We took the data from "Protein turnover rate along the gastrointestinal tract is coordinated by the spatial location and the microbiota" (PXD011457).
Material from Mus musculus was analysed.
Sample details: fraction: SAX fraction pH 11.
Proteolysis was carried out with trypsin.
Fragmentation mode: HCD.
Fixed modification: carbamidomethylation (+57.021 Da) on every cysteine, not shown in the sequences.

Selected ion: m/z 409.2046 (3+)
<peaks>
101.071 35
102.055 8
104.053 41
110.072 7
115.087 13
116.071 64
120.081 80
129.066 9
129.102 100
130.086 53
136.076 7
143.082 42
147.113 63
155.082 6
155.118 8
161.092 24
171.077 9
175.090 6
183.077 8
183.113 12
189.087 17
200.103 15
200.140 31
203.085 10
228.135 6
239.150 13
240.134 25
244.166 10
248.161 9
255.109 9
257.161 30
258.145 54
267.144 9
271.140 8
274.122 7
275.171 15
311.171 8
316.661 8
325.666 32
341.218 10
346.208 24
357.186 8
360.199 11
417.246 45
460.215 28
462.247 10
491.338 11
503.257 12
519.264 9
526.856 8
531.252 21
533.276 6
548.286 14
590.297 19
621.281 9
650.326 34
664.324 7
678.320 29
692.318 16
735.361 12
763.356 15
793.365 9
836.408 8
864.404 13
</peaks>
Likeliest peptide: STDRAFMAAQK (99%)
Molecular formula: C51H84N16O17S; Calculated monoisotopic mass: 1224.5921 Da; Bonds covered: 8 of 10; Protein: Epithelial splicing regulatory protein 1 (Esrp1, Q3US41); Position in protein: 496-506; Species: Mus musculus
Fragment ions: {"101.07": "immonium Q", "104.05": "immonium M", "115.09": "int. AA-CO", "120.08": "immonium F", "129.10": "y(1)-H2O", "130.09": "y(1)-NH3", "143.08": "int. AA", "147.11": "y(1)", "161.09": "a(2)", "171.08": "b(2)-H2O", "175.09": "int. MA-CO", "189.09": "b(2)", "200.10": "int. AQ", "203.09": "int. MA", "257.16": "y(2)-H2O", "258.15": "y(2)-NH3", "271.14": "int. AAQ", "274.12": "int. MAA", "275.17": "y(2)", "346.21": "y(3)", "417.25": "y(4)", "460.22": "b(4)", "503.26": "a(5)", "519.26": "y(9)++", "531.25": "b(5)", "548.29": "y(5)", "650.33": "a(6)", "678.32": "b(6)"}